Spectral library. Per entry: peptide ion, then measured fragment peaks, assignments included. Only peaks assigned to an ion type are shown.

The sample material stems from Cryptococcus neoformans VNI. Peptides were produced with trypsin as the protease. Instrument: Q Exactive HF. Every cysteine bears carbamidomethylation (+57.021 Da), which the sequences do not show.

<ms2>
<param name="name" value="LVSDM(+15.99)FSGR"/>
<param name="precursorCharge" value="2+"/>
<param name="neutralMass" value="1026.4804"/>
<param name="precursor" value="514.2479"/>
<mz>72.08 86.10 175.07 185.17 187.11 203.07 213.16 232.14 300.19 307.14 319.17 350.10 376.17 399.17 408.17 457.71 466.24 505.24 549.28 613.28 664.31 728.30 751.34 815.34</mz>
<int>17.0 44.3 1.0 100.0 1.8 2.0 40.9 2.1 2.8 1.4 4.1 1.1 1.3 1.3 5.0 2.0 5.7 2.6 1.3 5.3 1.0 2.8 8.9 20.1</int>
<ion>"imm V" "imm L/I" "internal SD-CO" "a2" "internal VS" "internal SD" "b2" "y2" "b3" "y5++" "y3" "internal SDM(+15.99)" "y7-CH4SO++" "y7-H2O++" "y7++" "y8++" "y4" "prec-H2O++" "y5-CH4SO" "y5" "y6-CH4SO" "y6" "y7-CH4SO" "y7"</ion>
</ms2>
Confidence: firm

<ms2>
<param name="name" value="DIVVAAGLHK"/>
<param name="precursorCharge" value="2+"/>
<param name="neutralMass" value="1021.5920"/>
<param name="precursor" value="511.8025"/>
<mz>72.08 84.08 86.10 88.04 110.07 129.10 130.09 147.11 171.15 199.14 201.12 229.12 284.17 328.19 348.21 397.75 427.25 454.28 525.31 596.35 695.42 794.49</mz>
<int>34.3 14.3 43.0 4.9 5.9 24.6 12.9 24.1 11.8 12.3 100.0 96.6 9.3 49.3 3.5 23.9 9.9 9.9 15.5 44.6 41.3 19.4</int>
<ion>"imm V" "imm K-NH3" "imm L/I" "a1" "imm H" "y1-H2O" "y1-NH3" "y1" "internal VV-CO" "internal VV" "a2" "b2" "y2" "b3" "y7++" "y8++" "b4" "y4" "y5" "y6" "y7" "y8"</ion>
</ms2>
Confidence: firm